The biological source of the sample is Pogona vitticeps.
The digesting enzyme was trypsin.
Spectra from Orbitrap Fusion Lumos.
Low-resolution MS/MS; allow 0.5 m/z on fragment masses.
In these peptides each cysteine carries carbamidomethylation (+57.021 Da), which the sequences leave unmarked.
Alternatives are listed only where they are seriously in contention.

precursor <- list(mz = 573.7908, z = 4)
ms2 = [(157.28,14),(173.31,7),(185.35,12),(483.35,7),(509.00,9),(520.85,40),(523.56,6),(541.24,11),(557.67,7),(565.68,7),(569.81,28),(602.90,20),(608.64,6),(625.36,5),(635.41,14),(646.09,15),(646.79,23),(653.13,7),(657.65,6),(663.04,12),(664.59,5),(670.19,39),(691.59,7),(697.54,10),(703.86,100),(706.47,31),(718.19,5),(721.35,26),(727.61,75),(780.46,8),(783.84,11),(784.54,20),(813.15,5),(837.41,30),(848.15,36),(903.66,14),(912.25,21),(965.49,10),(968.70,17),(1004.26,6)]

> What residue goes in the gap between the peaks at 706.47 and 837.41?
gap=130.94; residue=methionine (M); residue mass=131.04

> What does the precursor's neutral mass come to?
Neutral mass = 4 × (m/z − 1.00728) = 2291.134 Da.

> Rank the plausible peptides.
- LATALQKLEETEKMADESER: very high

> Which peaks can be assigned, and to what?
157.28 -> a2 or y1-18, 185.35 -> b2, 483.35 -> y8^2+, 608.64 -> y15^3+, 635.41 -> y5, 646.09 -> y16^3+, 663.04 -> y11^2+, 664.59 -> b12^2+, 706.47 -> y6, 727.61 -> y12^2+, 783.84 -> y13^2+, 837.41 -> y7, 848.15 -> y14^2+, 912.25 -> y15^2+, 965.49 -> y8, 968.70 -> b9 or y16^2+, 1004.26 -> y17^2+

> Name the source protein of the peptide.
Tropomyosin beta chain isoform X1 (TPM2, A0ABM5FUY5), residues 106 to 125.

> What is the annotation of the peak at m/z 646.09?
It is y16^3+ at m/z 646.09: the last 16 residues (LQKLEETEKMADESER), charge 3+.

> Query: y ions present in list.
y5, y6, y7, y8, y11, y12, y13, y14, y15, y16 and y17.